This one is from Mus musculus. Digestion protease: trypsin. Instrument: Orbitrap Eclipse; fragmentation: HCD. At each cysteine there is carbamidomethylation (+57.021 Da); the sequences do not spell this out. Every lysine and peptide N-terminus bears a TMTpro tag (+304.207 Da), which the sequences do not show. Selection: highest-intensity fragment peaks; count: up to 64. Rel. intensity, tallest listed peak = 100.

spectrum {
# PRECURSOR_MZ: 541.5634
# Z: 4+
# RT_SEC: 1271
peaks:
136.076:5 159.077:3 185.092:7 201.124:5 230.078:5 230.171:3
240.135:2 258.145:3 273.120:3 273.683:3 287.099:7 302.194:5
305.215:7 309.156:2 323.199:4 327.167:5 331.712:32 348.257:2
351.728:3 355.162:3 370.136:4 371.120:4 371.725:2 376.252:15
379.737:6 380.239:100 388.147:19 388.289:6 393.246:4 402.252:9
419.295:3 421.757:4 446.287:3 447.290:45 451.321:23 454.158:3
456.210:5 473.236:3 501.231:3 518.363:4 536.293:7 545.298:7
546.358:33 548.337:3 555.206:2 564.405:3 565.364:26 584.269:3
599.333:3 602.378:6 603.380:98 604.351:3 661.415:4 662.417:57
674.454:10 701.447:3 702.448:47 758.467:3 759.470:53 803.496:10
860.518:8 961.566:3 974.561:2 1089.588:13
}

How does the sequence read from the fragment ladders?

Precursor (4+) at m/z 541.5634: neutral mass 2162.224 Da.

Starting from water plus a proton (19.018), the y series reads from the C-terminus:
y1 451.321: +432.303 = K(+304.21)
y2 565.364: +114.043 = N
y3 662.417: +97.053 = P
y4 759.470: +97.053 = P
y6 961.566: +202.096 = a gap that fits A + M, or T + T (order open)
Between the last y ion and the whole peptide (MH+): 1201.67 = unidentified residues

b series (read from the N-terminus; start 1.007, a proton):
b1 376.252: +375.245 = A with the terminal +304.21
b2 447.290: +71.038 = A
b3 546.358: +99.068 = V
b4 603.380: +57.022 = G
b5 702.448: +99.068 = V
b6 803.496: +101.048 = T
b7 860.518: +57.022 = G
b8 974.561: +114.043 = N
b9 1089.588: +115.027 = D

b 1089.588 plus y 961.566 differs from the neutral mass plus two protons by 113.09 = L/I

Partial sequence: AAVGVTGNDL<202.096>PPNK. L stands for leucine or isoleucine, which have the same mass.

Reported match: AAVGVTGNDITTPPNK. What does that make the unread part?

TT accounts for the 202.096 gap (calc. 202.095).
The whole peptide comes to 2162.219 Da, against 2162.224 measured.

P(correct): 0.99
Ions assigned: y(1) = 451.321; y(2) = 565.364; y(3) = 662.417; y(3)^2+ = 331.712; y(4) = 759.470; y(4)^2+ = 380.239; y(6) = 961.566; b(1) = 376.252; b(2) = 447.290; b(3) = 546.358; b(4) = 603.380; b(5) = 702.448; b(6) = 803.496; b(7) = 860.518; b(8) = 974.561; b(9) = 1089.588; y(2)-NH3 = 548.337; y(3)-NH3^2+ = 323.199; y(4)-NH3^2+ = 371.725; y(5)-H2O^2+ = 421.757; a(1) = 348.257; a(2) = 419.295; a(3) = 518.363; a(5) = 674.454; int(TG) = 159.077; int(VT) = 201.124; int(ND) = 230.078; int(GVT-H2O) = 240.135; int(GVT) = 258.145; int(TGN) = 273.120; int(GND) = 287.099; int(PPN) = 309.156; int(TGND) = 388.147; whole tag = 305.215